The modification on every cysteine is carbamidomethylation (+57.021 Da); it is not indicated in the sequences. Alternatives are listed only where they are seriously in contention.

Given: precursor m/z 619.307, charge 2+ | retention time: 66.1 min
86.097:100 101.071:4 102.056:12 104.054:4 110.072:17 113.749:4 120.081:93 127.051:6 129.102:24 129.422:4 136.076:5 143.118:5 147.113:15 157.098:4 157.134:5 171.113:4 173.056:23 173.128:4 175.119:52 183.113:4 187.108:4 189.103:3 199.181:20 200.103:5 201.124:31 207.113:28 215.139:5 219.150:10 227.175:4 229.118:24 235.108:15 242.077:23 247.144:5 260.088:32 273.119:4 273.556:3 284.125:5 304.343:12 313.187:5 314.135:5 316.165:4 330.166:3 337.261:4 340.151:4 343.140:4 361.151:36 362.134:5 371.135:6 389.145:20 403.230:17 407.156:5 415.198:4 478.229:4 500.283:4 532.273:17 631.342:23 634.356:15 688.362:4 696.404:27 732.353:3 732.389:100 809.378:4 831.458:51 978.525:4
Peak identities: y1 +R 175.119; y3 +LD 403.230; y4 +E 532.273; y5 +V 631.342; y6 +T 732.389; y7 +V 831.458; y8 +F 978.525; b2 +GD 173.056; b3 +S 260.088; b4 +F 407.156; y2-NH3 273.119; b3-H2O 242.077; b4-H2O 389.145; int VT-CO 173.128; int VT-H2O 183.113; int VT 201.124; int SF-CO 207.113; int FV-CO 219.150; int VE 229.118; int SF 235.108; int FV 247.144; int TVE 330.166; imm L/I 86.097; imm E 102.056; imm F 120.081
Rank 1: GDSFVTVELDR (very high, 99%)
Chemical formula: C53H84N14O20
Explained intensity: 70%
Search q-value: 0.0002
Precursor neutral mass: 1236.599 Da

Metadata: The peptides come from proteins digested with trypsin. Spectra were acquired on Q Exactive.